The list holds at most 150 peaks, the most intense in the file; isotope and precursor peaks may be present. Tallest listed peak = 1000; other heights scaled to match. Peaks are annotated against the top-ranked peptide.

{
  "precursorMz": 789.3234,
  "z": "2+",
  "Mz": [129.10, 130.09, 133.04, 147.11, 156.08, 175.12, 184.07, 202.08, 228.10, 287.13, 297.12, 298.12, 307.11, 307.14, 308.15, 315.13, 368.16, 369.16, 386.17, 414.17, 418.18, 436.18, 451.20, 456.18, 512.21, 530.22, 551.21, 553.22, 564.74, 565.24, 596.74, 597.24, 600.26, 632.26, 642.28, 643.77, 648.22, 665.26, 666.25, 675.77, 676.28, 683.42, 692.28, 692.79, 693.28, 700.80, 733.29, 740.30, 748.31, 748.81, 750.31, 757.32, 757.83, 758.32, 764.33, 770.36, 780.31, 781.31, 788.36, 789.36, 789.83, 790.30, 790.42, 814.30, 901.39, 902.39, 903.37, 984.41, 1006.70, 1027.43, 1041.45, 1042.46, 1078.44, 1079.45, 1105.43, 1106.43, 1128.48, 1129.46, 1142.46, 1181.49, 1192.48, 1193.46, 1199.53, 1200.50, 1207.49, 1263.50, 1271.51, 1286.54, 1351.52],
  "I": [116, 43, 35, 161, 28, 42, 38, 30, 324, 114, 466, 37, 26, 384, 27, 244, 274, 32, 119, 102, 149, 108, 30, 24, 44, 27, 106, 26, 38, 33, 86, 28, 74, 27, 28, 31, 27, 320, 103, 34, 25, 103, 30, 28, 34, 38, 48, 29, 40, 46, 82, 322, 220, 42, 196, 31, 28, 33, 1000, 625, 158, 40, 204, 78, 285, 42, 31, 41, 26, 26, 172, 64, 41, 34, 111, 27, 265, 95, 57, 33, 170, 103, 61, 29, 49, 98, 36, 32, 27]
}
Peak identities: 147.11 = y1, 307.14 = y2, 436.18 = y3, 551.21 = y4, 665.26 = y5, 764.33 = y6, 901.39 = y7, 451.20 = y7^2, 1105.43 = y9, 553.22 = y9^2, 1192.48 = y10, 596.74 = y10^2, 1263.50 = y11, 632.26 = y11^2, 675.77 = y12^2, 228.10 = b2, 315.13 = b3, 386.17 = b4, 530.22 = b6, 814.30 = b8, 1027.43 = b10, 1142.46 = b11, 1271.51 = b12, 129.10 = y1-H2O, 130.09 = y1-NH3, 418.18 = y3-H2O, 648.22 = y5-NH3, 1041.45 = y9-CH4SO, 1128.48 = y10-CH4SO, 564.74 = y10-CH4SO^2, 600.26 = y11-CH4SO^2, 1286.54 = y12-CH4SO, 643.77 = y12-CH4SO^2, 297.12 = b3-H2O, 368.16 = b4-H2O, 456.18 = b5-NH3, 512.21 = b6-H2O, 750.31 = b8-CH4SO, 1207.49 = b12-CH4SO, 287.13 = a3, 757.32 = precursor-CH4SO^2, 780.31 = precursor-H2O^2, 184.07 = NS-H2O internal, 202.08 = NS internal, 133.04 = immonium C(cam), 298.12 = b3-H2O+i, 308.15 = y2+i, 565.24 = y10-CH4SO^2+i, 597.24 = y10^2+i, 757.83 = precursor-CH4SO^2+i, 902.39 = y7+i, 1042.46 = y9-CH4SO+i, 1106.43 = y9+i
Top candidate: (ac)-ANSASGM(ox)HVNDEC(cam)K
Assignment confidence: 99%
Modified residues: acetylation on the N-terminus, oxidation on M7 and carbamidomethylation on C13; Precursor mass error: +4.8 ppm; Share of listed intensity explained: 64%; Bond coverage: 12 of 13; Precursor neutral mass: 1576.632 Da

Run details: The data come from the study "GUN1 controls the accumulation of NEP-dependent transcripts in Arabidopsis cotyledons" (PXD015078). Origin (species): Arabidopsis thaliana. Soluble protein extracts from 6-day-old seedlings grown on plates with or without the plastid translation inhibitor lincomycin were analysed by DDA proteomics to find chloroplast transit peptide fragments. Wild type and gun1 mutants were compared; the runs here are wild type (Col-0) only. Experimental condition: strain: Col-0; genotype: wild type; material: seedlings (cotyledons); treatment: lincomycin; time: 6 days after sowing; extract: soluble protein fraction. Digest: trypsin. The spectra were recorded on Q Exactive.